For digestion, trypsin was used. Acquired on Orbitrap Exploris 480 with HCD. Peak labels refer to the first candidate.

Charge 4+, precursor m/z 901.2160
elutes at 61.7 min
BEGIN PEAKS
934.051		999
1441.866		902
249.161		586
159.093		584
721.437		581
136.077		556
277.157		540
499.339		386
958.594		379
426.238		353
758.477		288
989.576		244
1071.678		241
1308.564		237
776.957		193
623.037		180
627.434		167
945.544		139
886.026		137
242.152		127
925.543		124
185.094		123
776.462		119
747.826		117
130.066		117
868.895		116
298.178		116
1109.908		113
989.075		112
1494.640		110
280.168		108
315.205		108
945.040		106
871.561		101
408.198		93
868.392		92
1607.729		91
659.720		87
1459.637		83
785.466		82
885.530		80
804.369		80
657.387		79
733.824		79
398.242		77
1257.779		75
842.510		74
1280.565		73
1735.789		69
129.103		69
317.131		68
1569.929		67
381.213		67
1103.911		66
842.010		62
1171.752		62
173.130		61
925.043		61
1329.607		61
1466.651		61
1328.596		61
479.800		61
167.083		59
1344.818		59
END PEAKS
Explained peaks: 499.339 -> y4 | 627.434 -> y5 | 758.477 -> y6 | 871.561 -> y7 | 958.594 -> y8 | 479.800 -> y8++ | 1071.678 -> y9 | 1257.779 -> y11 | 1344.818 -> y12 | 1441.866 -> y13 | 721.437 -> y13++ | 1569.929 -> y14 | 785.466 -> y14++ | 842.010 -> y15++ | 885.530 -> y16++ | 934.051 -> y17++ | 623.037 -> y17+++ | 277.157 -> b2 | 408.198 -> b3 | 1308.564 -> b11 | 1494.640 -> b12 | 1607.729 -> b13 | 1735.789 -> b14 | 129.103 -> y1-H2O | 776.462 -> y14-H2O++ | 776.957 -> y14-NH3++ | 925.043 -> y17-H2O++ | 925.543 -> y17-NH3++ | 989.075 -> y18-H2O++ | 989.576 -> y18-NH3++ | 249.161 -> a2 | 1280.565 -> a11 | 1466.651 -> a12 | 167.083 -> int. PS-H2O | 185.094 -> int. PS | 242.152 -> int. LQ | 280.168 -> int. PSL-H2O | 298.178 -> int. PSL | 317.131 -> int. MAN | 426.238 -> int. LQPS | 136.077 -> immonium Y | 159.093 -> immonium W | 842.510 -> y15++ 13C | 886.026 -> y16++ 13C
Possible peptides:
- IYMANVENTSYWLQPSLQPSSVISIMKPVRK + a sodium ion in place of a proton (+21.982 Da) (site open) 0.90